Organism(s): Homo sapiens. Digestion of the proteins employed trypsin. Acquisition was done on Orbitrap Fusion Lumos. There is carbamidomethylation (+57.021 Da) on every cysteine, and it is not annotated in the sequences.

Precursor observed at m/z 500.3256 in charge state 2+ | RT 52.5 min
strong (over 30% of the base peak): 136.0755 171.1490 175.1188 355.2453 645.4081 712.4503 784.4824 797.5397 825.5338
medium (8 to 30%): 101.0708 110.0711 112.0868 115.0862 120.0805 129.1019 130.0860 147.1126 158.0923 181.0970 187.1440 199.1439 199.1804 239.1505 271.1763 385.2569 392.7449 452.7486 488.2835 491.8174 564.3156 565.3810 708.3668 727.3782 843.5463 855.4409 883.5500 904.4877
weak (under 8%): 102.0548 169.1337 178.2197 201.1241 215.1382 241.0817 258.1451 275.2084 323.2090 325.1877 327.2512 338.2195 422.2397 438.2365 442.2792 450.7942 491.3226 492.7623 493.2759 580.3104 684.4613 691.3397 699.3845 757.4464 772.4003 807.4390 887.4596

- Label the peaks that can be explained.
  175.1188 [y1+ +R], 645.4081 [y5+], 323.2090 [y5++], 450.7942 [y7++ +VR], 199.1439 [b2+ +VV], 355.2453 [b3+ +R], 565.3810 [b5+ +PL], 712.4503 [b6+ +F], 825.5338 [b7+ +L], 158.0923 [y1-NH3+], 271.1763 [y2-NH3+], 784.4824 [y6-NH3+], 392.7449 [y6-NH3++], 883.5500 [y7-NH3+], 442.2792 [y7-NH3++], 338.2195 [b3-NH3+], 171.1490 [a2+], 327.2512 [a3+], 797.5397 [a7+], 491.3226 [prec-H2O++], 491.8174 [prec-NH3++], 112.0868 [immonium R-NH3], 120.0805 [immonium F]

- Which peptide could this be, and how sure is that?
  VVRPLFLR
Assignment confidence: firm, 99%

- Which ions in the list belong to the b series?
  b2, b3, b5, b6 and b7.

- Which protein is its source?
  Receptor expression-enhancing protein 6 (REEP6, Q96HR9), residues 139 to 146.

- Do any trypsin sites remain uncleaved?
  Missed cleavages: none.

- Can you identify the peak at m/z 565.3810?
  Identity of m/z 565.3810: b5+ - the first 5 residues (VVRPL), charge 1+.